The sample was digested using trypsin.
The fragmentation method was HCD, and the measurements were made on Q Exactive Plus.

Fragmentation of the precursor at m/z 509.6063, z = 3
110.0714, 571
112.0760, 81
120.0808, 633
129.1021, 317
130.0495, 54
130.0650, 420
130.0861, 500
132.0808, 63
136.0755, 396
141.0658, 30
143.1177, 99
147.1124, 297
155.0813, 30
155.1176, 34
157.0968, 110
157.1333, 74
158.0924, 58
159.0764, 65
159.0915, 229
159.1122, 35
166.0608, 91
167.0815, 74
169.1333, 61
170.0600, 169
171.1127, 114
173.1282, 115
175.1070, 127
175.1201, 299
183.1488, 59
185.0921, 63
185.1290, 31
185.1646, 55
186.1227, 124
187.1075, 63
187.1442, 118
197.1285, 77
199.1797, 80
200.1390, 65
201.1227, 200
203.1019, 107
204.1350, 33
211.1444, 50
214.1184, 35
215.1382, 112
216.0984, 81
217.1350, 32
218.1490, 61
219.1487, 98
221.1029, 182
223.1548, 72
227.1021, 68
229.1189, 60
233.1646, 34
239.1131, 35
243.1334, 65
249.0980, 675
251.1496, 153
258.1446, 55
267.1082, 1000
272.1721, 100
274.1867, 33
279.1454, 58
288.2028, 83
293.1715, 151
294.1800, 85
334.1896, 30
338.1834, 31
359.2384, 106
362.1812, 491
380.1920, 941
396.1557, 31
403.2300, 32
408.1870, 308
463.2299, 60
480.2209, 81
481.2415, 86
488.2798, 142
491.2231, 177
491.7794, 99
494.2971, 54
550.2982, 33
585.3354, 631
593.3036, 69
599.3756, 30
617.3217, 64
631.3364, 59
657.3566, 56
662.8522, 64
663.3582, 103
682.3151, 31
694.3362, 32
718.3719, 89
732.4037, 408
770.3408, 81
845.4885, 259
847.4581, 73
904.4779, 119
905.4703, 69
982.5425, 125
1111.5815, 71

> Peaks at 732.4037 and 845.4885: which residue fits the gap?
The observed gap, 113.0848, agrees with the residue mass of leucine or isoleucine (L/I), 113.0841.

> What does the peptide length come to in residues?
It contains 13 residues.

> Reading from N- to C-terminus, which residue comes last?
Arginine, symbol R.

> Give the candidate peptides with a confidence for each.
TTNVEHLFPELAR (prob. 90%)

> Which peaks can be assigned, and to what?
110.0714 H immonium, 120.0808 F immonium, 158.0924 y1-17, 175.1070 a2, 175.1201 y1, 185.0921 b2-18, 203.1019 b2, 293.1715 y5^2+, 359.2384 y3, 362.1812 int EHL-18, 380.1920 int EHL, 463.2299 b8-17^2+, 480.2209 int NVEH, 488.2798 y4, 491.7794 y8^2+, 585.3354 y5, 662.8522 y11^2+, 663.3582 y11^2+ M+1, 682.3151 b6, 732.4037 y6, 845.4885 y7, 982.5425 y8, 1111.5815 y9